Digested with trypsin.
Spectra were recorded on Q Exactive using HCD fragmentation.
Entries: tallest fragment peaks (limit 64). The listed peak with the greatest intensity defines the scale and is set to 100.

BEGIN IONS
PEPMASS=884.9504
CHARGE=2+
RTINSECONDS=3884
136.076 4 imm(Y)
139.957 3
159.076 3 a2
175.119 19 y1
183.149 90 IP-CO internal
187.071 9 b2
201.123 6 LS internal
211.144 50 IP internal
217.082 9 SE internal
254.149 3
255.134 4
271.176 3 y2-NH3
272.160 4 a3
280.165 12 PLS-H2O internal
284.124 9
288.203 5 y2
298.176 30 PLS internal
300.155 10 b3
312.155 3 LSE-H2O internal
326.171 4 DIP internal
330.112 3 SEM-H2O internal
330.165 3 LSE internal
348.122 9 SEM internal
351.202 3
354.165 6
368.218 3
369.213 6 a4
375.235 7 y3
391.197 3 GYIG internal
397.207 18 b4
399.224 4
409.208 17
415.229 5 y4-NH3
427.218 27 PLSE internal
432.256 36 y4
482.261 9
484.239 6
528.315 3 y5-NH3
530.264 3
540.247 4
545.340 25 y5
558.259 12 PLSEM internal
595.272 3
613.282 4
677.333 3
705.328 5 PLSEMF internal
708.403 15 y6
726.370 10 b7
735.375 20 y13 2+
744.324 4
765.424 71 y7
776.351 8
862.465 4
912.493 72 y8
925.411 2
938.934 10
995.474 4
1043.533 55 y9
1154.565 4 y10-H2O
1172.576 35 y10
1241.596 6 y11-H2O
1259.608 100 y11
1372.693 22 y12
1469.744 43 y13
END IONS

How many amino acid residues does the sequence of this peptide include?
Number of residues: 16.

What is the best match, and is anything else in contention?
ADIPLSEMFGYIGSLR (prob. 99%)

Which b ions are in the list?
b2, b3, b4 and b7.